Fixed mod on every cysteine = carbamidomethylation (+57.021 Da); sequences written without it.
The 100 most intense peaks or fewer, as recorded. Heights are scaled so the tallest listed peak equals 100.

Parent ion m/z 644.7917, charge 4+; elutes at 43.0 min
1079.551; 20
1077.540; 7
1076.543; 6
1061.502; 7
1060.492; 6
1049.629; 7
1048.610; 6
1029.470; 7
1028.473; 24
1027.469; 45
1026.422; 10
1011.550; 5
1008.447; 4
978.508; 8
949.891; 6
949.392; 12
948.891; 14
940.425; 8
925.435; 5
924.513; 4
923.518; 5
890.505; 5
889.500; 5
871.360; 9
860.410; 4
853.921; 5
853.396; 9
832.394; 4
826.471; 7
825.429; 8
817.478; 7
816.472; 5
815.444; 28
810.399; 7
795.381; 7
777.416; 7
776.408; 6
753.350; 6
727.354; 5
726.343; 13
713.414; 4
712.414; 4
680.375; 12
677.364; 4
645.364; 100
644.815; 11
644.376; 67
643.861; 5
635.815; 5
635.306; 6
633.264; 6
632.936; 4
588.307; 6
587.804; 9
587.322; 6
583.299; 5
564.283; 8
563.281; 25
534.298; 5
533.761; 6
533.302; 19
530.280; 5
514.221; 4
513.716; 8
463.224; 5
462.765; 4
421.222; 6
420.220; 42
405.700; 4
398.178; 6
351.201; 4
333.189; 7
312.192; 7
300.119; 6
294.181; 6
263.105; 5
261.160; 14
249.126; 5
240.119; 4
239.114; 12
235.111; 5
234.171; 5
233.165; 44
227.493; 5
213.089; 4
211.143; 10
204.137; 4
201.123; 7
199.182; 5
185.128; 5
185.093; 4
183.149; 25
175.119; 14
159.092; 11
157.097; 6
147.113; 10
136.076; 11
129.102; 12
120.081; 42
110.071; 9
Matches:
* KAMDFYDPERHDEFDFISGTR [90%]
PTMs: none
Precursor error: -2.4 ppm
Explained intensity: 21%
Bond coverage: 6 of 20
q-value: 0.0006
Ions assigned: y1 +R at 175.119 | y3 +GT at 333.189 | y4 +S at 420.220 | y5 +I at 533.302 | y6 +F at 680.375 | y14^2 at 853.396 | b7 at 871.360 | b15^2 at 948.891 | b15^3 at 632.936 | y8-NH3 at 925.435 | y8-NH3^2 at 463.224 | imm(H) at 110.071 | imm(F) at 120.081 | imm(Y) at 136.076 | y4 13C at 421.222 | b15^2 13C at 949.392 | b15^2 13C2 at 949.891

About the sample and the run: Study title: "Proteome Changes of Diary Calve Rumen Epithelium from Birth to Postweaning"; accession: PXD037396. The sample is from Bos taurus. Sample conditions: strain: Holstein; material: rumen epithelium. The sample was digested using trypsin. Fragmentation was carried out by HCD, with Q Exactive HF as the instrument.